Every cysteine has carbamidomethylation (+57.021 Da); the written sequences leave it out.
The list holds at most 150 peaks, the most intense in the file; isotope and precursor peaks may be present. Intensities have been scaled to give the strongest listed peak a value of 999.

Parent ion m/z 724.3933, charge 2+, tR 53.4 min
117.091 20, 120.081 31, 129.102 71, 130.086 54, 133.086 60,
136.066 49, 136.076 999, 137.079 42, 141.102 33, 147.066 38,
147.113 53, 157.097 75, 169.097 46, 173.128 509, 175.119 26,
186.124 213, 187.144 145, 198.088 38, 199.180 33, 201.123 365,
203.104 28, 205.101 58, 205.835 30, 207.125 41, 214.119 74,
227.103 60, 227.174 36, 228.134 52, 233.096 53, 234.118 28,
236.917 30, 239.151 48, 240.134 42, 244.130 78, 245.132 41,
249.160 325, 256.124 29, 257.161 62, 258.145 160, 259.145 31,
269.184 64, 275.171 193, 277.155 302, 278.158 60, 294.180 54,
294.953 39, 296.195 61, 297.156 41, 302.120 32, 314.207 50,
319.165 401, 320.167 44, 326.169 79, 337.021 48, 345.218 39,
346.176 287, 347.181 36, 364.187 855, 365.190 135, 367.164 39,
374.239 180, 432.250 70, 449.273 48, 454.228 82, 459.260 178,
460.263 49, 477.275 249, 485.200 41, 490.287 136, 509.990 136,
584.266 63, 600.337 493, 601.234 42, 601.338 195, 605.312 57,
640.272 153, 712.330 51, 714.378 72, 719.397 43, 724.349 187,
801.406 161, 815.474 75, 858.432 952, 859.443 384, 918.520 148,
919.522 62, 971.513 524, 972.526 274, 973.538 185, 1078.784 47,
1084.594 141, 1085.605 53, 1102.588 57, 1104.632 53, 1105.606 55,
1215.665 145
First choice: SLYLLGSNPEVQK [99%]
Molecular formula: C65H106N16O21
Precursor mass error: +0.1 ppm
Bonds covered: 10 of 12
Protein match: Cytochrome P450 4V2 (CYP4V2, Q6ZWL3)
Residues whose order the peaks leave open: S1-L2, P9-E10
Fragment annotation: y1-H2O 129.102, y1-NH3 130.086, Imm-Y 136.076, Imm-Y+i 137.079, y1 147.113, a2 173.128, int. LL-CO 199.180, b2 201.123, int. PE 227.103, int. LL 227.174, int. VQ 228.134, int. LY-CO 249.160, y2-H2O 257.161, y2-NH3 258.145, y2 275.171, int. LY 277.155, int. LY+i 278.158, int. PEV 326.169, b3-H2O 346.176, b3-H2O+i 347.181, b3 364.187, b3+i 365.190, y3 374.239, a4 449.273, int. PEVQ 454.228, b4-H2O 459.260, b4-H2O+i 460.263, b4 477.275, y5 600.337, y5+i 601.338, y6 714.378, y7 801.406, y8 858.432, y8+i 859.443, y9 971.513, y10 1084.594, y10+i 1085.605

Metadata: organism=Homo sapiens. Fragmentation method: HCD.